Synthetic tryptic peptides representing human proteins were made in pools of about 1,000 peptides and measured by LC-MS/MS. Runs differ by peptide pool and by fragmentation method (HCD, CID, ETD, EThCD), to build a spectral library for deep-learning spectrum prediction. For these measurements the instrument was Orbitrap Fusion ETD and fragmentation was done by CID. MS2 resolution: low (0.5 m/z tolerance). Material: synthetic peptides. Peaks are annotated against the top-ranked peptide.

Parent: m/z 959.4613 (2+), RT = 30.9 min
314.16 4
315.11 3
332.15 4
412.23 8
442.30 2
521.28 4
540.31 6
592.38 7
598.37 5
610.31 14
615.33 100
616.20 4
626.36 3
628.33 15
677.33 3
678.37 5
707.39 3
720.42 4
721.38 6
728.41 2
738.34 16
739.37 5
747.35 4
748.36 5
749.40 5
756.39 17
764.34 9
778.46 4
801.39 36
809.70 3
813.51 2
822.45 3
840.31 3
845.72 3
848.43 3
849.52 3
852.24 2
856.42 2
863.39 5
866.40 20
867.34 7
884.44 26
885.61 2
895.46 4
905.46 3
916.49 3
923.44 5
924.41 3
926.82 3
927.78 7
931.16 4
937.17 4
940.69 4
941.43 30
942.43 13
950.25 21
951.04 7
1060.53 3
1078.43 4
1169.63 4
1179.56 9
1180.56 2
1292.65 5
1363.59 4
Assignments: y_7 at 707.39, y_8 at 764.34, y_9 at 863.39, y_11 at 1078.43, y_12 at 1179.56, y_13 at 1292.65, y_14 at 1363.59, b_4 at 442.30, b_6 at 626.36, y_8-NH3 at 747.35, y_11-H2O at 1060.53, b_7-H2O at 721.38, b_8-H2O at 822.45, a_6 at 598.37, y_12 M+1 at 1180.56
ID: PSQELALTQSVGGDSSADR
Reliability: 90%
PTMs: none
Calculated monoisotopic mass: 1916.9076 Da
Precursor mass error: +0.3 ppm
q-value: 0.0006
Neutral mass: 1916.908 Da
Stretches of unproven order: P1-E4, Q9-S10, G13-R19